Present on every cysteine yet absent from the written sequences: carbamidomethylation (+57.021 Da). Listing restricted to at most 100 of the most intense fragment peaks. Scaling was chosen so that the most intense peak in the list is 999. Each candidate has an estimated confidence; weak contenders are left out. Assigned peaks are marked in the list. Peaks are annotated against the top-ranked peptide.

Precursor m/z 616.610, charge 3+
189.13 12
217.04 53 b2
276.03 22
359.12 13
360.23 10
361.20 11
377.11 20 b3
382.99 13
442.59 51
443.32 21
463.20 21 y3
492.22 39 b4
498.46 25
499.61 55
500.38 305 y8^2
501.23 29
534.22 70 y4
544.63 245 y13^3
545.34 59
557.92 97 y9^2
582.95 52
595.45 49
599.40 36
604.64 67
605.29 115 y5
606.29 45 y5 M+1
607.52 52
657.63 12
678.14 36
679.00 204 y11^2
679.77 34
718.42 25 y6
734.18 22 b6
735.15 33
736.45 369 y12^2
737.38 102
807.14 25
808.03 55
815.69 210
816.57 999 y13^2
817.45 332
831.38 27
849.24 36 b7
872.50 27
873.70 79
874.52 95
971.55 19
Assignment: TDCDIEDDR[Label:13C(6)15N(4)]LAAMFR[Label:13C(6)15N(4)]
Certainty: near certain, 99%
Molecular formula: C62[13C]12H118N14[15N]8O28S2
Matched intensity: 62%
Bonds covered: 9 of 14
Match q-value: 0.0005
From protein: Acetyl-CoA carboxylase 1 (ACACA, Q13085)
Neutral mass: 1846.808 Da
Residues whose order the peaks leave open: T1-D2, I5-E6, D8-R9, M13-R15

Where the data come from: The sample material stems from Homo sapiens. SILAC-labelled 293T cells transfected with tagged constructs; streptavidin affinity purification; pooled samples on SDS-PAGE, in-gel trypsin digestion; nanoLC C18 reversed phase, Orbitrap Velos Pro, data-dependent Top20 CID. Enzyme: trypsin. Instrument: LTQ Orbitrap Velos. MS2 resolution: low (0.5 m/z tolerance).